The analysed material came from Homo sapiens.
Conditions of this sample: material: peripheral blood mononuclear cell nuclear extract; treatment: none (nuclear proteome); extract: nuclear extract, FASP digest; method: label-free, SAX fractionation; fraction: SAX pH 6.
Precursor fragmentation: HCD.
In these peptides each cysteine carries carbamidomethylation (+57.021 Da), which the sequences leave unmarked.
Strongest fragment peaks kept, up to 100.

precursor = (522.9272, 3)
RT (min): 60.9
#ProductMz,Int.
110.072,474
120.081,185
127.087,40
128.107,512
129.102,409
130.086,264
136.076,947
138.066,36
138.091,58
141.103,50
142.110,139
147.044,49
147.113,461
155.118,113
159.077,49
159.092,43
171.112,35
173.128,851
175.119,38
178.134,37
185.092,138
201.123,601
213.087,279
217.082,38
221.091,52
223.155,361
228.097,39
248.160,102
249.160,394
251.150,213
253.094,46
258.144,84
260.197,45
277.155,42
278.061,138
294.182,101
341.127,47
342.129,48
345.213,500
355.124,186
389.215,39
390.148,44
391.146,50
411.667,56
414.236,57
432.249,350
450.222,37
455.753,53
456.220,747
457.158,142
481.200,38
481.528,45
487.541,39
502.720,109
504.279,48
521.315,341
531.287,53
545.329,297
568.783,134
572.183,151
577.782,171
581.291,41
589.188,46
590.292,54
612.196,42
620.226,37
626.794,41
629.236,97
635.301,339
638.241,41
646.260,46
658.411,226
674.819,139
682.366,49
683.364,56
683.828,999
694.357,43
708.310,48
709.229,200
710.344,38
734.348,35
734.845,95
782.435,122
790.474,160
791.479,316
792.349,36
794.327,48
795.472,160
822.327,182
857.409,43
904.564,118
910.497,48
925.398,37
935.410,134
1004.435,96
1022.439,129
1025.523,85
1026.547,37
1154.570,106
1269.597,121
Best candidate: VTPDEDDHLLSPTK - very strong
Modified residues: none | Calculated monoisotopic mass: 1565.7573 Da | Mass error: +1.6 ppm | Protein: B-cell lymphoma/leukemia 11B (BCL11B, Q9C0K0) | Location: 119-132 | Species: Homo sapiens
Annotation: 110.072 is imm. H, 129.102 is y1-H2O, 130.086 is y1-NH3, 147.113 is y1, 173.128 is a2, 185.092 is SP internal, 201.123 is b2, 213.087 is PD internal, 223.155 is HL-CO internal, 248.160 is y2, 251.150 is HL internal, 253.094 is DH internal, 342.129 is PDE internal, 345.213 is y3, 414.236 is y4-H2O, 432.249 is y4, 455.753 is y8 2+, 456.220 is y12 3+, 457.158 is PDED internal, 481.200 is DDHL internal, 502.720 is b9-H2O 2+, 545.329 is y5, 568.783 is y10-H2O 2+, 572.183 is PDEDD internal, 577.782 is y10 2+, 626.794 is y11-NH3 2+, 635.301 is y11 2+, 658.411 is y6, 674.819 is y12-H2O 2+, 683.828 is y12 2+, 734.348 is y13 2+, 795.472 is y7, 910.497 is y8, 1004.435 is b9-H2O, 1022.439 is b9, 1025.523 is y9, 1154.570 is y10, 1269.597 is y11